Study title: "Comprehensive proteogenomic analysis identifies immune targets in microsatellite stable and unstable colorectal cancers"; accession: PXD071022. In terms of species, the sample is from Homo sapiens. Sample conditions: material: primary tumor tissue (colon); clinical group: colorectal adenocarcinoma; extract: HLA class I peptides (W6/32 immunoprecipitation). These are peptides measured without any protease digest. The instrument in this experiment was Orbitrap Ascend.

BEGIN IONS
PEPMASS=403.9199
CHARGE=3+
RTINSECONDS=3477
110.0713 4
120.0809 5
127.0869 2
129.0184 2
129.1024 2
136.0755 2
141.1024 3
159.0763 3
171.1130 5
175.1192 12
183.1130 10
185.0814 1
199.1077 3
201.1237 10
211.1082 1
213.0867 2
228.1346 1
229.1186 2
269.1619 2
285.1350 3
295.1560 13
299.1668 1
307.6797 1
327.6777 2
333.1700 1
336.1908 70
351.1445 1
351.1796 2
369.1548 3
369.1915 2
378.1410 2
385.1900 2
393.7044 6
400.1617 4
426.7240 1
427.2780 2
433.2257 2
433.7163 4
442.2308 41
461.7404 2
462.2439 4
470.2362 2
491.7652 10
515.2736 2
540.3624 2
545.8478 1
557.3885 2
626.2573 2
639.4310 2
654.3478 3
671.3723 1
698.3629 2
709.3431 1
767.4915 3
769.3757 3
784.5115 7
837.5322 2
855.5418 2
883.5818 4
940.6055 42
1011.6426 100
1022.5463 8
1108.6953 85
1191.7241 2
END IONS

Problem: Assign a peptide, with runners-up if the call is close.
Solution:
1. TPAGVQVILRR: almost certain

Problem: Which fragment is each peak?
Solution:
y1: 175.12
y4: 557.39
y6: 784.51
y7: 883.58
y8: 940.61
y9: 1011.64
y10: 1108.70
b2: 199.11
y3-NH3: 427.28
y4-NH3: 540.36
y5-NH3: 639.43
y6-NH3: 767.49
a2: 171.11
int VQ: 228.13

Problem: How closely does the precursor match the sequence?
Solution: From the calculated m/z, 403.9191, an error of +2.1 ppm follows.